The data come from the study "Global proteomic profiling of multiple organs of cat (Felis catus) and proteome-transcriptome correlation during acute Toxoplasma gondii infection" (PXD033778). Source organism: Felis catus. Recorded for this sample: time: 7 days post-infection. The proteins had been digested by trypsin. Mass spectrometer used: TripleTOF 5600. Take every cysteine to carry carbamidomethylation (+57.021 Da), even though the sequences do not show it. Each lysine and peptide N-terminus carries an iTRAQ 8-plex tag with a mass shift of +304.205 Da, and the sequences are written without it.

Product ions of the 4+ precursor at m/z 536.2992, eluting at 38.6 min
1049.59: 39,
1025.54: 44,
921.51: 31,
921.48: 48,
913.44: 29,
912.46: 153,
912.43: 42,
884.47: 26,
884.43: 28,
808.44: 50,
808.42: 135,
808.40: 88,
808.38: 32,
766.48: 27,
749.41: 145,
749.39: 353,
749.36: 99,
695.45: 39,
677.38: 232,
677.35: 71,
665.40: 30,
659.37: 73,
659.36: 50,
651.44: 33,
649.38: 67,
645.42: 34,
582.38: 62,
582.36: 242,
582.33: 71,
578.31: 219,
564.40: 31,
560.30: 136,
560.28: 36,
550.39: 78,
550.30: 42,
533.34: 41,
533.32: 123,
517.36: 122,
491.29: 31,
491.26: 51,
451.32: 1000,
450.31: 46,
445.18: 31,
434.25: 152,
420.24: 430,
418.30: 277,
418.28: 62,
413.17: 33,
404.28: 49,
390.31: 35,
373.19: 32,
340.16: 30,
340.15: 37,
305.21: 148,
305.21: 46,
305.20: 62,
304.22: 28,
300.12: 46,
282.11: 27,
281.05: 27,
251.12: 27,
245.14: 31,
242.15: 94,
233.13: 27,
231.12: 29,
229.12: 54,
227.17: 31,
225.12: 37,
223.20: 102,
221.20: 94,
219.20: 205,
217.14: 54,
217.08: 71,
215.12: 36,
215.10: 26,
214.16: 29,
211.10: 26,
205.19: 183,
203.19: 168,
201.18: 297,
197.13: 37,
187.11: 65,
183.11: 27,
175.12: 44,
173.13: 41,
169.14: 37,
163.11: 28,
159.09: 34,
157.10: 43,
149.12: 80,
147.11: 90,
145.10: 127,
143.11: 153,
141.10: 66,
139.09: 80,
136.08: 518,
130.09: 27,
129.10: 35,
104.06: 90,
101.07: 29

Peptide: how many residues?
Its length is 14 residues.

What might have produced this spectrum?
1. EGSVMLQIDVDTVK, 99%

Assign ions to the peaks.
imm(Q) 101.07 | imm(M) 104.06 | whole tag 305.21 | int MLQ 373.19 | b1 434.25 | y1 451.32 | b2 491.29 | y2 550.39 | b3-H2O 560.30 | b3 578.31 | a4 649.38 | y3 651.44 | b4-H2O 659.37 | b4 677.38 | y4 766.48 | b5 808.42 | b6 921.51

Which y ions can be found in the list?
y1, y2, y3 and y4.